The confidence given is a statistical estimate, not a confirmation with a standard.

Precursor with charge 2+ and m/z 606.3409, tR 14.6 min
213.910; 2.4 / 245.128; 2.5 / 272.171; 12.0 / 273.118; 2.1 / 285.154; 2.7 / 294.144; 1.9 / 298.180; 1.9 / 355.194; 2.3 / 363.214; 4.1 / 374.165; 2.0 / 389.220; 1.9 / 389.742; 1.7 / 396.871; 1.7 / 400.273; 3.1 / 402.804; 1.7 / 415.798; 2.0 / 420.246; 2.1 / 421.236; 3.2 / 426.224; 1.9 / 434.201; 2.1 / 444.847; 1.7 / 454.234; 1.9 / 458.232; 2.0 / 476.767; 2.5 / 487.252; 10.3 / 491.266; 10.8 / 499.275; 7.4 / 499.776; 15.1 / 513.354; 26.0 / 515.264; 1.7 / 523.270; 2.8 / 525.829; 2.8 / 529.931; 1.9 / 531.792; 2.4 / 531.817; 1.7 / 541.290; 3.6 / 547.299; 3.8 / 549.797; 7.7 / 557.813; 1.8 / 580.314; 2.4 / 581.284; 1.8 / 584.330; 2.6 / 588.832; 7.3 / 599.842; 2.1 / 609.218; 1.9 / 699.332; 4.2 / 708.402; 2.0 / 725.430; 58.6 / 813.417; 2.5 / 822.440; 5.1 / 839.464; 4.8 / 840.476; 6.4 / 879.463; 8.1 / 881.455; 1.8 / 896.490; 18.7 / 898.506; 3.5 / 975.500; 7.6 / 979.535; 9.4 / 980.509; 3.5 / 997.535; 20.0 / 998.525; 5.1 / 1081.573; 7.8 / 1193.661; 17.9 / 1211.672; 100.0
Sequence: LTTGNPDLKPR
Confidence: secure, 99%
Molecular formula: C52H90N16O17 | Calculated mass: 1210.6670 Da | Share of listed intensity explained: 70% | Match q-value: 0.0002
Annotation:
precursor: 1211.67
y6: 725.43
y4: 513.35
y9: 997.54
y8: 896.49
y2: 272.17
b5: 487.25
y9-H2O: 979.54
y8-NH3: 879.46
y10-NH3: 1081.57
y10²⁺: 549.80
y9²⁺: 499.28
y7-NH3: 822.44
y7: 839.46
b7: 699.33
y6²⁺: 363.21
y10-NH3²⁺: 541.29
y9-NH3: 980.51
y3: 400.27
b4-H2O: 355.19
int(TGN): 273.12
y7²⁺: 420.25
int(TTGN): 374.17
y6-NH3: 708.40
b3-H2O: 298.18

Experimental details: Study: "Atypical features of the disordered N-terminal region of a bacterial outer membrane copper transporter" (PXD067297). Taxon: Caulobacter vibrioides NA1000. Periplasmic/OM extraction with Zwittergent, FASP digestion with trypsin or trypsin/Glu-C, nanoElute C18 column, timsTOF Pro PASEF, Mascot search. Recorded for this sample: strain: NA1000; medium: PYE. The protein sample was treated with trypsin for digestion. The instrument in this experiment was timsTOF Pro.